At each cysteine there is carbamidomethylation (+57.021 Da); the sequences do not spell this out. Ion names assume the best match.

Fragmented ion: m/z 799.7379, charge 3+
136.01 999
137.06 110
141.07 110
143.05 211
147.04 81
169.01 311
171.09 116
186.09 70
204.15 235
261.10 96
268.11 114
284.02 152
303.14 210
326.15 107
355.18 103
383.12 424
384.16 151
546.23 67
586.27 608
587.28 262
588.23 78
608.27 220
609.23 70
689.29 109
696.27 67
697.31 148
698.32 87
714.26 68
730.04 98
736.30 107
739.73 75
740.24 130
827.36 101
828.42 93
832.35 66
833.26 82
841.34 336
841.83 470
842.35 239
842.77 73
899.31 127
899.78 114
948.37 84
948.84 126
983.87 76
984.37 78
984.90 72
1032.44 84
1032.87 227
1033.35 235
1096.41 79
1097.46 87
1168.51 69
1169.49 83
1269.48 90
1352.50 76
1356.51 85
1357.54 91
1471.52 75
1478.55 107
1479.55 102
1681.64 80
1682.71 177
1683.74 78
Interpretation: no confident match

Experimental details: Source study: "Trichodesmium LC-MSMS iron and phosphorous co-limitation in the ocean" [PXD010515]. Species: Trichodesmium erythraeum IMS101. Recorded for this sample: strain: IMS101. Proteolytic enzyme: trypsin. Source instrument: Orbitrap Fusion. Expect fragment mass errors of up to 0.5 m/z.